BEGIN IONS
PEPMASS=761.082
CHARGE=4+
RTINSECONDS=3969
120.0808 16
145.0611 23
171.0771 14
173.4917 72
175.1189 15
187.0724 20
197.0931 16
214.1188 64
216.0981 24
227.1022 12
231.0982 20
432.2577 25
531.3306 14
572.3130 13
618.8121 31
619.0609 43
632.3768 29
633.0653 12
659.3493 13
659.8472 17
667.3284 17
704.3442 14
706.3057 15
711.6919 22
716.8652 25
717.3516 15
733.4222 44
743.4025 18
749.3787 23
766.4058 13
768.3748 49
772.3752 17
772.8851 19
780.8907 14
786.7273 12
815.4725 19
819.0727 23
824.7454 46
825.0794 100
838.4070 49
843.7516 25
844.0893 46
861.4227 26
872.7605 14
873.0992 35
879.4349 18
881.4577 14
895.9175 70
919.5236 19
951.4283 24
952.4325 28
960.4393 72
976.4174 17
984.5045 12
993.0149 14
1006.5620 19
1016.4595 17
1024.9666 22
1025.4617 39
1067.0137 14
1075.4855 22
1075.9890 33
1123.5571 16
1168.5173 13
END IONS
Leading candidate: VNFSEEGETEEDDQDSSHSSVTTVK[+58.0055]AR [75%]
What each peak is:
120.0808  imm(F)
175.1189  y1
197.0931  b2-NH3
214.1188  b2
432.2577  y3
531.3306  y4
572.3130  y10++
632.3768  y5
659.3493  y12++
659.8472  y12++ 13C
706.3057  b6
716.8652  y13++
733.4222  y6
772.3752  y14-NH3++
780.8907  y14++
815.4725  y7-NH3
838.4070  y15++
895.9175  y16++
919.5236  y8
951.4283  y17-H2O++
960.4393  y17++
1006.5620  y9
1016.4595  y18-NH3++
1024.9666  y18++
1025.4617  y18++ 13C
1075.4855  y19++
1075.9890  y19++ 13C
1168.5173  y21++

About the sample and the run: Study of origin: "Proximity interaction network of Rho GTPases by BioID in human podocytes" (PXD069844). Biological source: Homo sapiens. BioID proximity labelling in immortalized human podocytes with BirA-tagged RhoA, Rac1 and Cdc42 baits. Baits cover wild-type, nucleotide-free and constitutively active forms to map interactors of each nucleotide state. Digest: trypsin. MS/MS acquired on Orbitrap Fusion.